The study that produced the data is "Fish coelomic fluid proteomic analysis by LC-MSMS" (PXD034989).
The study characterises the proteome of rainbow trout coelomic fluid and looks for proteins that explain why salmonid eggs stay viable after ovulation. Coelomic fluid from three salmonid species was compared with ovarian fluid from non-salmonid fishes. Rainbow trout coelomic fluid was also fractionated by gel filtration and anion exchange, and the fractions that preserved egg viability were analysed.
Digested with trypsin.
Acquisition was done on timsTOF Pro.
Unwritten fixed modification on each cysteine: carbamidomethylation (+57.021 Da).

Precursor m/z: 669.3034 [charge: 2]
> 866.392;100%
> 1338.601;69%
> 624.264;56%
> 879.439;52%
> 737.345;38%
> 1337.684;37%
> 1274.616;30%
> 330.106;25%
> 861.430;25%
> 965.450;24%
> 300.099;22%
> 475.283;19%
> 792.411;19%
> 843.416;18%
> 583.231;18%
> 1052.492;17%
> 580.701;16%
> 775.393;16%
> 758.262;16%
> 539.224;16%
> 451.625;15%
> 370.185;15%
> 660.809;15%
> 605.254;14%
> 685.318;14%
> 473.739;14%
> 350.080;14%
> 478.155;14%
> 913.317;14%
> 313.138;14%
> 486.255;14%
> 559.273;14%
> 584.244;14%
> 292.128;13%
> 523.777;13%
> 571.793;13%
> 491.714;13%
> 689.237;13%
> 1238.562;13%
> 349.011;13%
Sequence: (pyro)-QSMESTESTVQK
Chance of being right: 0.90
Molecular formula: C53H88N14O24S | Error: +7.9 ppm | Explained intensity: 19% | Bond coverage: 4 of 11 | Measured neutral mass: 1336.592 Da | Order taken from the database: Q1-M3, T6-S8, T9-K12
Fragment annotation:
> 866.392;100% (?)
> 1338.601;69% (?)
> 624.264;56% (?)
> 879.439;52% (y8)
> 737.345;38% (?)
> 1337.684;37% (?)
> 1274.616;30% (?)
> 330.106;25% (b3)
> 861.430;25% (y8-H2O)
> 965.450;24% (?)
> 300.099;22% (?)
> 475.283;19% (y4)
> 792.411;19% (y7)
> 843.416;18% (?)
> 583.231;18% (?)
> 1052.492;17% (?)
> 580.701;16% (?)
> 775.393;16% (y7-NH3)
> 758.262;16% (b7-H2O)
> 539.224;16% (?)
> 451.625;15% (?)
> 370.185;15% (?)
> 660.809;15% (?)
> 605.254;14% (?)
> 685.318;14% (?)
> 473.739;14% (?)
> 350.080;14% (?)
> 478.155;14% (?)
> 913.317;14% (?)
> 313.138;14% (?)
> 486.255;14% (?)
> 559.273;14% (?)
> 584.244;14% (?)
> 292.128;13% (?)
> 523.777;13% (?)
> 571.793;13% (?)
> 491.714;13% (?)
> 689.237;13% (?)
> 1238.562;13% (?)
> 349.011;13% (?)